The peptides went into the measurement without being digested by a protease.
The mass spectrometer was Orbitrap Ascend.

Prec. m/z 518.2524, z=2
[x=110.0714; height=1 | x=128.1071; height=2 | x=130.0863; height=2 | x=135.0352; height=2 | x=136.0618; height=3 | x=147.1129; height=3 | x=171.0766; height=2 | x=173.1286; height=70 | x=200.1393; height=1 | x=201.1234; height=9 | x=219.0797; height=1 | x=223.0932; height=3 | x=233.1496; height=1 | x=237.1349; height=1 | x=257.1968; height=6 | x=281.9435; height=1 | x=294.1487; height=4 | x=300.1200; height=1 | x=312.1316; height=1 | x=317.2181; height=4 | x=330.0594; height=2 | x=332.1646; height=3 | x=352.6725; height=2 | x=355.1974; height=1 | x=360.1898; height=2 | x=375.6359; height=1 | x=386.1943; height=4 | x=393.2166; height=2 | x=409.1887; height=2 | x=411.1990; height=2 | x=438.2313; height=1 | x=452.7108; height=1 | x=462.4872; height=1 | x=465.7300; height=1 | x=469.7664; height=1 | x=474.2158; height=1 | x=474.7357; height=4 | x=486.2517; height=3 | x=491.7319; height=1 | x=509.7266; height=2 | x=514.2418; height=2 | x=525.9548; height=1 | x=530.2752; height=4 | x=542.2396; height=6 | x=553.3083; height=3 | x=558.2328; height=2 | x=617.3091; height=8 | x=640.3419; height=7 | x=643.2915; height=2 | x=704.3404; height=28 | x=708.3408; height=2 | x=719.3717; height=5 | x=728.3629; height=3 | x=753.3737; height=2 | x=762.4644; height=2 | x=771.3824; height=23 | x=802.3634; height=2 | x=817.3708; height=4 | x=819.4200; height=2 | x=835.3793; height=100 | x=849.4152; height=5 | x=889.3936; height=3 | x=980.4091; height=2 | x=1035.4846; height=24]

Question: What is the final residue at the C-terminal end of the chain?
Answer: K, lysine.

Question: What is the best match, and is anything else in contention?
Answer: SIMSSHVM(+15.99)K
Confidence: near certain, 99%

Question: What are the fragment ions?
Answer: 110.0714 = imm H | 130.0863 = y(1)-NH3 | 147.1129 = y(1) | 173.1286 = a(2) | 201.1234 = b(2) | 219.0797 = internal-MS | 237.1349 = internal-HV | 294.1487 = y(2) | 312.1316 = internal-SSH | 332.1646 = b(3) | 352.6725 = y(6)++ | 393.2166 = y(3) | 409.1887 = y(7)-H2O++ | 411.1990 = internal-SSHV | 465.7300 = y(8)-H2O++ | 474.7357 = y(8)++ | 486.2517 = precursor-CH4SO++ | 530.2752 = y(4) | 553.3083 = y(5)-CH4SO | 617.3091 = y(5) | 640.3419 = y(6)-CH4SO | 643.2915 = b(6) | 704.3404 = y(6) | 771.3824 = y(7)-CH4SO | 817.3708 = y(7)-H2O | 835.3793 = y(7) | 889.3936 = b(8)

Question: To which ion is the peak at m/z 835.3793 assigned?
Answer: You are looking at y(7) at m/z 835.3793, which corresponds to the last 7 residues (MSSHVMK), charge 1+.

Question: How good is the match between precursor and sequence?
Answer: Against the calculated m/z of 518.2517, the error is +1.3 ppm.